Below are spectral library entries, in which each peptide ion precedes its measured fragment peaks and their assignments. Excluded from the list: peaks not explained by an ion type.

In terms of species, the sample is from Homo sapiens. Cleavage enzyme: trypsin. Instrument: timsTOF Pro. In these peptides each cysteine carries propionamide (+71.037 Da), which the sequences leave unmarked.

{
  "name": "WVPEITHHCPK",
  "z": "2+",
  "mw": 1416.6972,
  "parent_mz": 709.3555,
  "mz_array": [244.167,258.162,286.156,312.113,418.213,441.236,550.221,555.274,557.776,558.280,566.781,578.297,616.318,616.815,692.337,700.849,715.352,793.373,863.457,906.459,1035.504,1132.556],
  "intensity_array": [8,14,4,3,11,5,3,12,6,6,100,3,5,6,9,8,8,9,2,7,7,46],
  "label": ["y2","a2","b2","HC internal","y3","PEIT internal","THHC internal","y4","y9-H2O++","y9-H2O++ isotope","y9++","PEITH internal","y10++","y10++ isotope","y5","precursor-NH3++","PEITHH internal","y6","b7","y7","y8","y9"]
}
Reliability: 0.99

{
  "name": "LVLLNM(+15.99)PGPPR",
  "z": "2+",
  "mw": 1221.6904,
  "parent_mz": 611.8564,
  "mz_array": [352.201,369.229,392.695,506.277,523.299,553.371,555.312,670.332,720.379,784.382,897.466,946.548,1010.548],
  "intensity_array": [7,15,13,11,100,11,10,28,26,55,24,17,38],
  "label": ["y3-NH3","y3","y7++","y5-NH3","y5","b5","y10++","y6","y7-CH4SO","y7","y8","y9-CH4SO","y9"]
}
Reliability: 0.99